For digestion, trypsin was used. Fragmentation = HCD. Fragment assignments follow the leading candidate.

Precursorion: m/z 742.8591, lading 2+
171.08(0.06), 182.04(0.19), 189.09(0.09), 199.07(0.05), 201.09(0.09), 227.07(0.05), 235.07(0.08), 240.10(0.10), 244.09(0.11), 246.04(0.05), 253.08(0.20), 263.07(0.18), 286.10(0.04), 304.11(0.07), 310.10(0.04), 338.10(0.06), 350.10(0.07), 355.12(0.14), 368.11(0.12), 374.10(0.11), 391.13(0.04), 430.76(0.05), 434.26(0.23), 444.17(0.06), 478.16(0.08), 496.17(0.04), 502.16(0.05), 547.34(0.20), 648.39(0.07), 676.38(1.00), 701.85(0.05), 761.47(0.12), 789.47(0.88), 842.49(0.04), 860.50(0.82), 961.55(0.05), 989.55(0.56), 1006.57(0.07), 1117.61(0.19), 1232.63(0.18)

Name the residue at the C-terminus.
Serine [S].

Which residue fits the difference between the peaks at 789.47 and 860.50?
A gap of 71.03 fits alanine (A), residue mass 71.04.

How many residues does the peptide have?
Its length is 10 residues.

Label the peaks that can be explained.
y(2)-CH4SO 189.09
internal AE 201.09
y(2)-H2O 235.07
internal QD 244.09
y(2) 253.08
internal DM(+15.99) 263.07
y(3)-CH4SO 304.11
y(3)-H2O 350.10
y(3) 368.11
internal QDM(+15.99) 391.13
b(1) 434.26
internal AEQD 444.17
y(4)-H2O 478.16
y(4) 496.17
b(2) 547.34
a(3) 648.39
b(3) 676.38
a(4) 761.47
b(4) 789.47
b(5)-H2O 842.49
b(5) 860.50
a(6) 961.55
b(6) 989.55
b(7) 1117.61
b(8) 1232.63

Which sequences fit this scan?
(+304.21)-EIEIAEQDM(+15.99)S
Est. probability: 99%
Also possible: -

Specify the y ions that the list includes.
y2, y3 and y4.

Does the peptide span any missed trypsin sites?
No missed sites.

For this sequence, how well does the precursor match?
Error in ppm: 0.0 (calculated m/z 742.8591).

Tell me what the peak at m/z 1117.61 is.
The peak at m/z 1117.61 belongs to b(7), i.e. the first 7 residues (EIEIAEQ), charge 1+.